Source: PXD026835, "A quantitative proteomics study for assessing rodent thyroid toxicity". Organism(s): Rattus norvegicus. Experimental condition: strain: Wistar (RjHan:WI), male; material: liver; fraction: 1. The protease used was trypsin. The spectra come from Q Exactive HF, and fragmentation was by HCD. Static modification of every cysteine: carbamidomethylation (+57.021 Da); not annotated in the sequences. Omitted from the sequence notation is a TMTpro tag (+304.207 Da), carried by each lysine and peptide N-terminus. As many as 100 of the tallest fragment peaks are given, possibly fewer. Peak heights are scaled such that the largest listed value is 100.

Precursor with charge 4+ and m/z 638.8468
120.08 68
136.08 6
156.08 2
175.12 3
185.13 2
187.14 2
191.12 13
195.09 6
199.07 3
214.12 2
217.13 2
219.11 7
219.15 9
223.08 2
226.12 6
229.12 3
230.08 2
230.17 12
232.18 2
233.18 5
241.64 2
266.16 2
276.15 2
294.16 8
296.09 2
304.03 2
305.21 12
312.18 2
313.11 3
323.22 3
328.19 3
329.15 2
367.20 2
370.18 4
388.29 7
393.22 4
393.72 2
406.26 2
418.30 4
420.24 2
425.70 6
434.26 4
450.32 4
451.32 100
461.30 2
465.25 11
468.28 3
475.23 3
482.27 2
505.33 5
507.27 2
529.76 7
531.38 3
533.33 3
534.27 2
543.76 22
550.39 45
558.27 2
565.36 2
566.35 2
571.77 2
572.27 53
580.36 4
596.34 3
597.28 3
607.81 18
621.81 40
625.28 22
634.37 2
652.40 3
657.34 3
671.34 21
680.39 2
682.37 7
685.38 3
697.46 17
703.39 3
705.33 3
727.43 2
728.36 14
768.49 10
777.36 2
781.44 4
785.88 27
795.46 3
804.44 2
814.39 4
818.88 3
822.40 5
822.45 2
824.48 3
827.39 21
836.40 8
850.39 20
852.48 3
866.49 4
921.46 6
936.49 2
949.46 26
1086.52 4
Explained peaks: 120.08 [imm F], 185.13 [int. IA], 191.12 [int. AF-CO], 195.09 [int. HG], 214.12 [int. VN], 219.11 [int. AF], 226.12 [int. PQ], 230.08 [int. ND], 294.16 [int. VHG], 305.21 [intact tag], 329.15 [int. VND], 393.22 [int. VHGV], 451.32 [y1], 465.25 [b1], 543.76 [b6++], 550.39 [y2], 572.27 [b7++], 597.28 [a2], 621.81 [b8++], 625.28 [b2], 671.34 [b9++], 697.46 [y3], 728.36 [b10++], 768.49 [y4], 777.36 [b11-NH3++], 785.88 [b11++], 822.40 [a4], 827.39 [b12-H2O++], 836.40 [b12++], 850.39 [b4], 921.46 [a5], 949.46 [b5], 1086.52 [b6]
Assignment: CCPQVHGVVNDTIAFVK - confident
Calculated monoisotopic mass: 2551.3536 Da | Bond coverage: 15 of 16 | Protein match: Histidine ammonia-lyase (Hal, P21213) | Protein positions: 399-415 | Taxon: Rattus norvegicus